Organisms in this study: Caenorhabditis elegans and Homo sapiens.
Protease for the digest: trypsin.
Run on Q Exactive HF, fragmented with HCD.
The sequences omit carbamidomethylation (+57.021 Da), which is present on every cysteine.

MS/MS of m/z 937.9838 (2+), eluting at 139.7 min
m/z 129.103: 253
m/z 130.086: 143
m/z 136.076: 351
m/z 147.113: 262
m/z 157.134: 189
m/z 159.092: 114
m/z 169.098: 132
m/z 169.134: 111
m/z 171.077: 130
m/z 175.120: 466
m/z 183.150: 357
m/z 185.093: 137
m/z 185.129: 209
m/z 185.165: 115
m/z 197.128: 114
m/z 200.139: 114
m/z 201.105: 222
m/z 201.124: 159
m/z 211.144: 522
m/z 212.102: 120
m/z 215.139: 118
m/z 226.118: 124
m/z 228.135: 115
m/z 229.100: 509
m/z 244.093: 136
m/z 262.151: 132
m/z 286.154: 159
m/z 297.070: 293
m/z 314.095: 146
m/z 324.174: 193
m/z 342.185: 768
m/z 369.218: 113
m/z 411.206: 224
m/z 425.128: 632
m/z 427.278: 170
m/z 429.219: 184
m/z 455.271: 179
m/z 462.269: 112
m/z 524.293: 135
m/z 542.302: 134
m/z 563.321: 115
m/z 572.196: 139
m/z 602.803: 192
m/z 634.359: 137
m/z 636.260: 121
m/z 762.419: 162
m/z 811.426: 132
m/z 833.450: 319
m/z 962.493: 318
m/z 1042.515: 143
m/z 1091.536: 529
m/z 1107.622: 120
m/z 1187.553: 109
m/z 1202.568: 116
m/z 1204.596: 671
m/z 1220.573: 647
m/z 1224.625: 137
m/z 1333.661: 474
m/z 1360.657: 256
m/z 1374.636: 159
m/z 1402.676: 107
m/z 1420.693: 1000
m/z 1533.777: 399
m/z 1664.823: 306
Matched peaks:
y1: 175.120
a2: 183.150
internal PM-CO: 201.105
internal LS: 201.124
b2: 211.144
internal PM: 229.100
y2: 262.151
b3-H2O: 324.174
b3: 342.185
a4: 427.278
internal PMLS: 429.219
b4: 455.271
y4: 462.269
b5-H2O: 524.293
b5: 542.302
y5: 563.321
y6: 634.359
y7: 762.419
y8: 833.450
y9: 962.493
b9: 1042.515
y10: 1091.536
y11-H2O: 1202.568
y11: 1220.573
y12: 1333.661
y13-H2O: 1402.676
y13: 1420.693
y14: 1533.777
y15: 1664.823
Candidate: LPMLSLEEEAQATSLSR
Assignment confidence: 0.99
Theoretical neutral mass: 1873.9455 Da; Mass error: +4.0 ppm; Backbone bonds with an ion: 14 of 16; Source protein: CaDmium Responsive (cdr-7, G5EBH4); Protein's organism: Caenorhabditis elegans; Neutral mass: 1873.953 Da; Order taken from the database: L1-P2, S14-L15